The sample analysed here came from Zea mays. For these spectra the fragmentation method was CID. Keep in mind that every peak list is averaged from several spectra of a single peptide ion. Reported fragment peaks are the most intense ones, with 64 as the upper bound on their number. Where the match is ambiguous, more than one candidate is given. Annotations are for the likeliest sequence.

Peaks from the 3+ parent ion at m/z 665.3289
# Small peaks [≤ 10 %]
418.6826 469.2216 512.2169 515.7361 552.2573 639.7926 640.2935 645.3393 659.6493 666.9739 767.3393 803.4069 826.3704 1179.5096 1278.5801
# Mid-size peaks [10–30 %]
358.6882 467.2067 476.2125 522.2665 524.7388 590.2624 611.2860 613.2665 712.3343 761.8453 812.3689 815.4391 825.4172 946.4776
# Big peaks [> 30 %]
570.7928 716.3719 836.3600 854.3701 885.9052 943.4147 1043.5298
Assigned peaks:
mz,ion
358.6882,y_6^2
418.6826,b_8-H2O^2
467.2067,b_9-H2O^2
469.2216,int(PEEL)
476.2125,b_9^2
512.2169,b_4
515.7361,b_10-H2O^2
522.2665,y_9^2
524.7388,b_10^2
570.7928,y_10^2
590.2624,b_11^2
613.2665,b_5
639.7926,b_12^2
640.2935,b_12^2 13C
659.6493,parent-NH3^3
716.3719,y_6
767.3393,b_7
815.4391,y_7
826.3704,a_8
836.3600,b_8-H2O
854.3701,b_8
946.4776,y_8
1043.5298,y_9
1179.5096,b_11
1278.5801,b_12
Proposed sequence: TC(cam)IHTPGSPPMVPEELTK (0.90)
Matched intensity: 76% | Order not shown by the fragments: T1-H4, P6-G7, P13-K18